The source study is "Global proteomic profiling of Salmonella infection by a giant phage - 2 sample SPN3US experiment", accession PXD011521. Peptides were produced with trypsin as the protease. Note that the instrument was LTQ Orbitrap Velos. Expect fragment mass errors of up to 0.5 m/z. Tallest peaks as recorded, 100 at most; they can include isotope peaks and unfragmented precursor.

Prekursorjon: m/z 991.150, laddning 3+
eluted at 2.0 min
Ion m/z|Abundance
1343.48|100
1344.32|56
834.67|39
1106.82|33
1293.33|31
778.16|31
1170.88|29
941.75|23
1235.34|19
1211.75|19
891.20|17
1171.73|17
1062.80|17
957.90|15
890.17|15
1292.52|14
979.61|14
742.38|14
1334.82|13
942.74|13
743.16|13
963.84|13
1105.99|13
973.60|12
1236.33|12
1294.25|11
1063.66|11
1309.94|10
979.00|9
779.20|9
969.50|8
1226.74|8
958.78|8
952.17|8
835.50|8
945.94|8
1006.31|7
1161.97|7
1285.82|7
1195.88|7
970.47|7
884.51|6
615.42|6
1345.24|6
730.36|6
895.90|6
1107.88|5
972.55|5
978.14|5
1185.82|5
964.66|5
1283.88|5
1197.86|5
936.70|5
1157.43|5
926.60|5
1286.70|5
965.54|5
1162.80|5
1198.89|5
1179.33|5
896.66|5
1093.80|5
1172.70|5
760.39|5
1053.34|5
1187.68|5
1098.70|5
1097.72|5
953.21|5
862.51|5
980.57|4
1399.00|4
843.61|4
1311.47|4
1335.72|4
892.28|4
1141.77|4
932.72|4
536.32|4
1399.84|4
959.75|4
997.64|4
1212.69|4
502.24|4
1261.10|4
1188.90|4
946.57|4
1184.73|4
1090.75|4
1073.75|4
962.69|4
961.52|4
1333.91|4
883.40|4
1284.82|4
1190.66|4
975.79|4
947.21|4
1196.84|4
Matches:
- VWTDEESNQTIIAGM[Oxidation]GELHLDIIVDR with an M+1 precursor, good
PTMs: oxidation on M15
Bonds covered: 14 of 25
Observed mass: 2970.428 Da (M+1 peak)
Assignments: y5 (615.42), y6 (730.36), y7 (843.61), y14^2 (778.16), y15^2 (834.67), y16^2 (891.20), y17^2 (941.75), y19^2 (1062.80), y20^2 (1105.99), y21^2 (1170.88), y23^2 (1292.52), y24^2 (1343.48), y25^3 (957.90), b6 (760.39), b8 (961.52), y13^2 or b6-H2O (742.38), y22^2 or b22^2 (1235.34)